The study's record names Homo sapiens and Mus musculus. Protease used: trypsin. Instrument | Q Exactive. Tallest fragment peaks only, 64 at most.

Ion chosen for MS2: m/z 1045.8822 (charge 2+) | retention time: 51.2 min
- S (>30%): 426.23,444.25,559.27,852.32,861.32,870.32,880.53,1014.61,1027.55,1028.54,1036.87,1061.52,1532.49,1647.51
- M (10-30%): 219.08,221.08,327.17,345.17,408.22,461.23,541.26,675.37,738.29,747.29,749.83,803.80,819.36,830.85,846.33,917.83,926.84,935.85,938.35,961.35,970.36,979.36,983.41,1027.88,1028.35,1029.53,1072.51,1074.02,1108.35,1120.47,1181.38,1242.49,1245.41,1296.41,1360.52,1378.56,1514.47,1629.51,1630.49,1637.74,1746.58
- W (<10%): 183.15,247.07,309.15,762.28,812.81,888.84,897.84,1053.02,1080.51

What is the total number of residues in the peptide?
A total of 18 residues.

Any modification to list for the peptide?
Yes. Reportable: deamidation on N5.

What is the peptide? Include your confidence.
ESKVN[+0.9840]GDDHHEEDMDMSD - 99%

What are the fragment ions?
219.08 internal-MS | 221.08 y2 | 247.07 internal-DM | 327.17 b3-H2O | 345.17 b3 | 426.23 b4-H2O | 444.25 b4 | 541.26 b5-H2O | 559.27 b5 | 738.29 b13-H2O++ | 747.29 b13++ | 803.80 b14-H2O++ | 812.81 b14++ | 846.33 b8 | 861.32 b15-H2O++ | 870.32 b15++ | 926.84 b16-H2O++ | 935.85 b16++ | 970.36 b17-H2O++ | 979.36 b17++ | 983.41 b9 | 1036.87 precursor-H2O++ | 1108.35 y9 | 1120.47 b10 | 1245.41 y10 | 1360.52 b12-H2O | 1378.56 b12 | 1514.47 y13-H2O | 1532.49 y13 | 1629.51 y14-H2O | 1630.49 y14-NH3 | 1647.51 y14 | 1746.58 y15

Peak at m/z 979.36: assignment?
m/z 979.36 corresponds to b17++, i.e. the first 17 residues (ESKVNGDDHHEEDMDMS), charge 2+.

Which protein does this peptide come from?
Serine/arginine-rich splicing factor 11 (SRSF11, Q05519, Homo sapiens), residues 467 to 484; number of other genes with the same peptide: 1.